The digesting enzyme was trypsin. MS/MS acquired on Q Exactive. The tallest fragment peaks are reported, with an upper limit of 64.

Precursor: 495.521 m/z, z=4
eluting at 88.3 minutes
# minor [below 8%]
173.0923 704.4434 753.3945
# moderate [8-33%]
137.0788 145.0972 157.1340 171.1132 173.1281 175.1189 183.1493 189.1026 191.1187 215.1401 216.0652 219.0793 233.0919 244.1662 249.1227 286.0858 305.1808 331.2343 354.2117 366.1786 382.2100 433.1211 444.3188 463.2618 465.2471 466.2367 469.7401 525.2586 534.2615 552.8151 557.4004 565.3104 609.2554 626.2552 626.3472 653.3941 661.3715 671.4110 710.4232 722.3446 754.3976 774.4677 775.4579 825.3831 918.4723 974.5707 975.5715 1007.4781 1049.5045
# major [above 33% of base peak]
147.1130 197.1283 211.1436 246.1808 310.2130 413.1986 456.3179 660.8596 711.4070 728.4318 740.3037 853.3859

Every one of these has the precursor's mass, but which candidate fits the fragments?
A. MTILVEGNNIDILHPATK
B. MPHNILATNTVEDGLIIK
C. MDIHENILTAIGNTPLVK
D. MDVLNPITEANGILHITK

It's C: MDIHENILTAIGNTPLVK. Number of matched b and y ions: 2 for A, 1 for B, 9 for C and 1 for D.

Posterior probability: 99%
Matched peaks:
int(TA-CO)	145.0972
y1	147.1130
int(IG)	171.1132
int(TA)	173.0923
int(PL-CO)	183.1493
int(LT-H2O)	197.1283
int(PL)	211.1436
int(LT)	215.1401
a2	219.0793
y2	246.1808
int(PLV)	310.2130
int(DIH)	366.1786
y4	456.3179
b9-H2O++	525.2586
b9++	534.2615
b5	626.2552
y6-H2O	653.3941
y6	671.4110
y7-H2O	710.4232
y7-NH3	711.4070
y7	728.4318
b6	740.3037
b7	853.3859
b9-H2O	1049.5045